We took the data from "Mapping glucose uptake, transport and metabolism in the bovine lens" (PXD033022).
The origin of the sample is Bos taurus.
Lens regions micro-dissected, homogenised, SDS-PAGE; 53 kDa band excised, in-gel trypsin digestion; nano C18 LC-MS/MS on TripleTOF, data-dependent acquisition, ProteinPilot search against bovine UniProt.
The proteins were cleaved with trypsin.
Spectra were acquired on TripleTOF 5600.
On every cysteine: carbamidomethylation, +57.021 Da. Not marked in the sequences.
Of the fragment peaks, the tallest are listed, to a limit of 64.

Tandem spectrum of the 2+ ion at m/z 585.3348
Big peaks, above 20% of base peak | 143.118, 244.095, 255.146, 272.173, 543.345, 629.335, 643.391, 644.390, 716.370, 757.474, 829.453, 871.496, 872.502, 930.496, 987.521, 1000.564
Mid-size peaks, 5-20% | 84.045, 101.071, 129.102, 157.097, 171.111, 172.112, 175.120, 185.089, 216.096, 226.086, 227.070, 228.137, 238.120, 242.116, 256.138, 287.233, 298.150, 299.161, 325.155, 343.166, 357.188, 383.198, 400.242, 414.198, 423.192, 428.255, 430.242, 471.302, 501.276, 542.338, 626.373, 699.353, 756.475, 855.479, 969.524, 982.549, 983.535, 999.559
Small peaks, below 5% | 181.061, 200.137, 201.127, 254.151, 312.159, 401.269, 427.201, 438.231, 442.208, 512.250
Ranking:
#1 AVQDITAAKPR (confidence 99%)
Calculated mass: 1168.6564 Da; Share of listed intensity explained: 26%; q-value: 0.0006; Precursor neutral mass: 1168.655 Da; Stretches of unproven order: A1-V2, A8-K9
Annotation:
643.391: y6
255.146: y2-NH3
143.118: a2
871.496: y8
272.173: y2
756.475: y7
471.302: y4
171.111: b2
542.338: y5
175.120: y1
982.549: y9-NH3
414.198: b4
999.559: y9
101.071: imm Q
699.353: b7
626.373: y6-NH3
84.045: imm Q-NH3